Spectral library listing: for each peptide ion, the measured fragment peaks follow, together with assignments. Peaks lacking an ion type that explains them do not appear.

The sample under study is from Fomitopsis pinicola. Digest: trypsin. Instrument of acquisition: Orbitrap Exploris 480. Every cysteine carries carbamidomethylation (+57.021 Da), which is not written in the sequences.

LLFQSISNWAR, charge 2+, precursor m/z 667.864
1) 120.080 | 95 (imm F)
2) 175.119 | 29 (y1)
3) 199.180 | 74 (a2)
4) 227.175 | 55 (b2)
5) 633.311 | 49 (y5)
6) 833.435 | 100 (y7)
7) 961.478 | 35 (y8)
8) 1108.554 | 44 (y9)
Est. probability: 99%

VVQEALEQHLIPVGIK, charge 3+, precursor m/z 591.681
1) 129.102 | 39 (y1-H2O)
2) 130.087 | 24 (y1-NH3)
3) 147.113 | 43 (y1)
4) 171.149 | 100 (a2)
5) 199.145 | 30 (b2)
6) 317.219 | 19 (y3)
7) 494.306 | 15 (y9-NH3++)
8) 513.341 | 72 (y5)
9) 626.421 | 24 (y6)
10) 659.400 | 11 (y12++)
11) 779.437 | 19 (y14-NH3++)
12) 779.941 | 30 (y14-NH3++ isotope)
13) 876.568 | 17 (y8)
Est. probability: 99%

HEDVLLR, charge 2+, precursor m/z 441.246
1) 158.093 | 25 (y1-NH3)
2) 175.118 | 83 (y1)
3) 239.114 | 35 (a2)
4) 267.111 | 37 (b2)
5) 271.178 | 13 (y2-NH3)
6) 500.357 | 49 (y4)
7) 615.382 | 83 (y5)
8) 744.424 | 100 (y6)
Est. probability: 98%